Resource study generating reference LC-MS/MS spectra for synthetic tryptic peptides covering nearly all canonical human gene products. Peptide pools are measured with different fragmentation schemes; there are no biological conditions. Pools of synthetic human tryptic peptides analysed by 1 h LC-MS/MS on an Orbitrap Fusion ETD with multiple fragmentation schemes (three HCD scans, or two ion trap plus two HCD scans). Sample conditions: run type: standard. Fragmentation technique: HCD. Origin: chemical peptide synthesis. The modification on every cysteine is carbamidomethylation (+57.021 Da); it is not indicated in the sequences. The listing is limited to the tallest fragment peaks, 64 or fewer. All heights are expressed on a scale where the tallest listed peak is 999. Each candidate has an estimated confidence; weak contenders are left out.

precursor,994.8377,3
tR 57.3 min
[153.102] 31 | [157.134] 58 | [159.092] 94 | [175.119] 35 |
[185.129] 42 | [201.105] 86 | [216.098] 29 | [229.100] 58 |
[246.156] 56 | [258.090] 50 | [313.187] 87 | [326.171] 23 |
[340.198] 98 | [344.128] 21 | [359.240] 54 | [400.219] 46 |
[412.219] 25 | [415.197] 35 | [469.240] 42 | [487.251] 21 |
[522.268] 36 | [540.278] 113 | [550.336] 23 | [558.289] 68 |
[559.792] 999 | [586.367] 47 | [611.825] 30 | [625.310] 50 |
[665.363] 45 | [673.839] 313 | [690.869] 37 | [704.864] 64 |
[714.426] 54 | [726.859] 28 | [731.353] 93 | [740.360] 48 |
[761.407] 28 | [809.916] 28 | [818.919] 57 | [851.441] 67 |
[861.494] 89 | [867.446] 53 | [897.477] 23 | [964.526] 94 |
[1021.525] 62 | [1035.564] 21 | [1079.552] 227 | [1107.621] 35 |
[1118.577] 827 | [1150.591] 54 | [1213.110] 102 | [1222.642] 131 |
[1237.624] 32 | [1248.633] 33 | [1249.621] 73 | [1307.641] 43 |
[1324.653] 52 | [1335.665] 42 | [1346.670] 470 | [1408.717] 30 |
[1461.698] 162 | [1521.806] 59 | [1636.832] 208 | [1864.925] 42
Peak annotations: 175.119 = y1, 246.156 = y2, 359.240 = y3, 586.367 = y5, 714.426 = y6, 861.494 = y7, 1021.525 = y8, 1118.577 = y9, 559.792 = y9(2+), 1249.621 = y10, 625.310 = y10(2+), 1346.670 = y11, 673.839 = y11(2+), 1461.698 = y12, 731.353 = y12(2+), 1213.110 = y20(2+), 1248.633 = y21(2+), 1335.665 = y23(2+), 185.129 = b2, 313.187 = b3, 400.219 = b4, 487.251 = b5, 558.289 = b6, 897.477 = b9, 1107.621 = b11, 1222.642 = b12, 611.825 = b12(2+), 1408.717 = b13, 704.864 = b13(2+), 1521.806 = b14, 761.407 = b14(2+), 1636.832 = b15, 818.919 = b15(2+), 867.446 = b16(2+), 1864.925 = b17, 469.240 = b5-H2O, 540.278 = b6-H2O, 809.916 = b15-H2O(2+), 157.134 = a2, 201.105 = int. PM-CO, 216.098 = int. QS, 229.100 = int. PM, 258.090 = int. PC, 326.171 = int. PLD, 340.198 = int. PNK, 344.128 = int. DPM, 415.197 = int. LDW, 550.336 = int. PNKPL, 665.363 = int. PNKPLD, 740.360 = int. PLDWLD, 159.092 = imm(W)
What it could be:
1) ALQSSAPNKPLDWLDPMPCFQNLLAR (prob. 99%)
Mods: only the fixed ones; Calculated monoisotopic mass: 2981.4892 Da; Precursor mass error: +0.7 ppm; Cleavages seen: 20 of 25; Measured neutral mass: 2981.491 Da; Order not fixed by the main ion series: A1-L2, P7-K9, P10-L11, N22-L23